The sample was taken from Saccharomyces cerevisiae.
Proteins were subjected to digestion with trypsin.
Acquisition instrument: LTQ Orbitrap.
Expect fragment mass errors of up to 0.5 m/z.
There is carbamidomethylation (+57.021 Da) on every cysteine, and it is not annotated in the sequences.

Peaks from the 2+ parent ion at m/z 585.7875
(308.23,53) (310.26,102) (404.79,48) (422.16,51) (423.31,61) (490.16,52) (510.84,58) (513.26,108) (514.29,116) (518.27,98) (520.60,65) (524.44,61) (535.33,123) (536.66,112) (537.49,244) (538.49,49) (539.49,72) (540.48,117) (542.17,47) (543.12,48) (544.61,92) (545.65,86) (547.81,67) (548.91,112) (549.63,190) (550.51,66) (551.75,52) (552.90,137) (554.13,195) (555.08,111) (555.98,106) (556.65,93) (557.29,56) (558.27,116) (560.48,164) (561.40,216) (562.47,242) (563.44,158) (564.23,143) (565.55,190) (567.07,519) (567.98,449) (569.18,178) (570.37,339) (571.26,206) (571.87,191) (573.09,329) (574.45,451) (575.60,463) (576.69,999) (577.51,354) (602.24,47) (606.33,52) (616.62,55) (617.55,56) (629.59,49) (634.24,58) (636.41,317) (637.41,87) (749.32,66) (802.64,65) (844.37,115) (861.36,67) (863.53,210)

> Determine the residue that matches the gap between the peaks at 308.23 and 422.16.
The difference is 113.93, which corresponds to asparagine (N), residue mass 114.04.

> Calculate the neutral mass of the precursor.
Applying (m/z − 1.00728) × 2 yields 1169.560 Da.

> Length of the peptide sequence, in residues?
Residue count: 9.

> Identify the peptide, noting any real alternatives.
CM[+15.9949]NIVNIYK (confident)

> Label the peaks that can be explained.
308.23 = b2 | 310.26 = y2 | 422.16 = b3 | 423.31 = y3 | 518.27 = b4-17 | 535.33 = b4 | 537.49 = y4 | 538.49 = y4 M+1 | 576.69 = precursor-18(2+) | 606.33 = a5 | 634.24 = b5 | 636.41 = y5 | 637.41 = y5 M+1 | 844.37 = b7-17 | 861.36 = b7 | 863.53 = y7

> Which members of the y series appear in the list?
y2, y3, y4, y5 and y7.

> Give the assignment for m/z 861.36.
Ion b7 is the peak at m/z 861.36: the first 7 residues (CMNIVNI), charge 1+.